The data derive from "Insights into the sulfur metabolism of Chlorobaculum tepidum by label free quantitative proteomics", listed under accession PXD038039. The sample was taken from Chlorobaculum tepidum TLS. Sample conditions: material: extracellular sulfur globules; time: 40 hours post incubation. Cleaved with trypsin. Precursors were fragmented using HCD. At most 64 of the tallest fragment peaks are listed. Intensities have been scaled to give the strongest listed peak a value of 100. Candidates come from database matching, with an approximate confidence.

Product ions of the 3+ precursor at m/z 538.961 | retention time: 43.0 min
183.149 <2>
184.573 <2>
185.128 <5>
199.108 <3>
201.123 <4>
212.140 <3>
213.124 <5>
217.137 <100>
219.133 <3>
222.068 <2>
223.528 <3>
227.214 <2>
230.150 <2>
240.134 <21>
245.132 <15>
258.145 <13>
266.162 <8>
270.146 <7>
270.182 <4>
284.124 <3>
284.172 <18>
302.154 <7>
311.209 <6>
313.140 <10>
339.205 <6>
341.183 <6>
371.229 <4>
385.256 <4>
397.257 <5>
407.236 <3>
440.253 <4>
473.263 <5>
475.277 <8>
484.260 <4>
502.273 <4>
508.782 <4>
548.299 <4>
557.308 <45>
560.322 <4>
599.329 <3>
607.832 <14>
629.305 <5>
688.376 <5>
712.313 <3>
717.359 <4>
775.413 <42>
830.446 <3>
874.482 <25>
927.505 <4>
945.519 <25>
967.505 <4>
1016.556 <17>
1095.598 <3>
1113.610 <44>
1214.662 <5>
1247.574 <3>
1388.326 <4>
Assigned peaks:
284.172	y2 +HK
397.257	y3 +L
560.322	y4 +Y
688.376	y5 +Q
775.413	y6 +S
874.482	y7 +V
945.519	y8 +A
473.263	y8^2
1016.556	y9 +A
508.782	y9^2
1113.610	y10 +P
557.308	y10^2
1214.662	y11 +T
607.832	y11^2
245.132	b2 +ML
302.154	b3 +G
502.273	b5 +VT
599.329	b6 +P
927.505	b10
266.162	y2-H2O
1095.598	y10-H2O
548.299	y10-H2O^2
484.260	b5-H2O
217.137	a2
199.108	int. TP
201.123	int. VT
240.134	int. PAA
258.145	int. GVT
270.146	int. TPA
270.182	int. LGV
339.205	int. PAAV
341.183	int. TPAA
371.229	int. LGVT
Sequence: MLGVTPAAVSQYLHK, confident
Chemical formula: C73H119N19O20S; Bond coverage: 12 of 14; From protein: HTH cro/C1-type domain-containing protein (CT1561, Q8KC65); Protein's organism: Chlorobaculum tepidum; Measured neutral mass: 1613.861 Da; Order not shown by the fragments: M1-L2, H14-K15